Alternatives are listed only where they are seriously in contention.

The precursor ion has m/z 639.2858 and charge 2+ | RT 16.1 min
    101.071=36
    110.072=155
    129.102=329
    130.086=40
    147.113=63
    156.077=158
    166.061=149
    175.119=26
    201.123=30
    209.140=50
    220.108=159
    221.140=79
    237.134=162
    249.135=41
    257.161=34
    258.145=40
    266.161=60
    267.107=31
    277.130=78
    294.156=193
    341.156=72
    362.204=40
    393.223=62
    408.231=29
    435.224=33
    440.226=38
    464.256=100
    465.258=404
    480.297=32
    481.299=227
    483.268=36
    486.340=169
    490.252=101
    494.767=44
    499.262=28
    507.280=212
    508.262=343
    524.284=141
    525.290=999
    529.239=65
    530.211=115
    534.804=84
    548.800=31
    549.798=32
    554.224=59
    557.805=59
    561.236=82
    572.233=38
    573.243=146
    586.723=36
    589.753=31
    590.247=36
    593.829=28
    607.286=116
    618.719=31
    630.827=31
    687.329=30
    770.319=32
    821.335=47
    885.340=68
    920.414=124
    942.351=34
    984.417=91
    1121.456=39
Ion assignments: y1 at 147.113 | y3 at 362.204 | y6 at 770.319 | y7 at 885.340 | y8 at 984.417 | y9 at 1121.456 | y9 2+ at 561.236 | b2 at 294.156 | b3 at 393.223 | y1-NH3 at 130.086 | y2-H2O at 257.161 | y2-NH3 at 258.145 | y8-CH4SO at 920.414 | y9-CH4SO 2+ at 529.239 | a1 at 129.102 | a2 at 266.161 | prec-CH4SO 2+ at 607.286 | immonium Q at 101.071 | immonium H at 110.072
Top candidate: (+57.02)-VHVDC(+57.02)M(+15.99)TSQK [doubtful, 35%]; something unlisted [leaning, 65%]

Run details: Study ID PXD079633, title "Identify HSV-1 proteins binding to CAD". The specimen is from Homo sapiens. Anti-Flag or IgG agarose pull-down from HSV-1-infected HEK293T expressing Flag-CAD; on-bead DTT/IAA reduction-alkylation, trypsin digestion, C18 desalting; C18 PepMap nanoLC, Q Exactive positive mode, top-14 DDA; Proteome Discoverer SEQUEST with Minora label-free quantification. Recorded for this sample: strain: HEK293T; material: cell lysate; genotype: overexpression of Flag-tagged CAD; treatment: HSV-1 infection. Protease for the digest: trypsin. How were the spectra acquired? On Q Exactive, using HCD.